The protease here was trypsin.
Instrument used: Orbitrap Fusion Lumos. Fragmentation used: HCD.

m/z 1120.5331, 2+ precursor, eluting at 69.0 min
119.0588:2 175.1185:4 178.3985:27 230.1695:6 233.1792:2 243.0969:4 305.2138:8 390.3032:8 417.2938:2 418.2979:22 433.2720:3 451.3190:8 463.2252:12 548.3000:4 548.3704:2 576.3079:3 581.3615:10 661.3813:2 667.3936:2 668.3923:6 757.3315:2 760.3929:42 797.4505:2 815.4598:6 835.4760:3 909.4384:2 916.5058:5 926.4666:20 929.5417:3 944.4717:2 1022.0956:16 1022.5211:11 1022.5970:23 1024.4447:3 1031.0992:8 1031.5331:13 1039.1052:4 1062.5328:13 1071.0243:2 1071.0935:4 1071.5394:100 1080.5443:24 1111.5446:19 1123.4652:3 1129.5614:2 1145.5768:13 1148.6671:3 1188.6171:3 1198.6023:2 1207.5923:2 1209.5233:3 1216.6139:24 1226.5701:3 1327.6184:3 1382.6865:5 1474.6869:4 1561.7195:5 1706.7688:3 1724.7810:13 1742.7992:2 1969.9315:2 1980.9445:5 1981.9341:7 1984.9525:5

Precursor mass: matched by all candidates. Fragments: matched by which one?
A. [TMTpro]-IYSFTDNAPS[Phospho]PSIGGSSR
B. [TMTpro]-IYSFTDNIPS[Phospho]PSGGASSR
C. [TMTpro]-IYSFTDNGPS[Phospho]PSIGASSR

[TMTpro]-IYSFTDNAPS[Phospho]PSIGGSSR, candidate A.

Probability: 99%
Explained peaks: 175.1185 -> y1 | 463.2252 -> y5 | 576.3079 -> y6 | 760.3929 -> y8 | 1024.4447 -> y10 | 1209.5233 -> y12 | 418.2979 -> b1 | 581.3615 -> b2 | 668.3923 -> b3 | 815.4598 -> b4 | 916.5058 -> b5 | 1031.5331 -> b6 | 1145.5768 -> b7 | 1216.6139 -> b8 | 926.4666 -> y10-H3PO4 | 1226.5701 -> y13-H3PO4 | 1327.6184 -> y14-H3PO4 | 1474.6869 -> y15-H3PO4 | 1561.7195 -> y16-H3PO4 | 1724.7810 -> y17-H3PO4 | 797.4505 -> b4-H2O | 1198.6023 -> b8-H2O | 1382.6865 -> b10-H3PO4 | 390.3032 -> a1 | 1188.6171 -> a8 | 1071.5394 -> prec-H3PO4++ | 305.2138 -> whole tag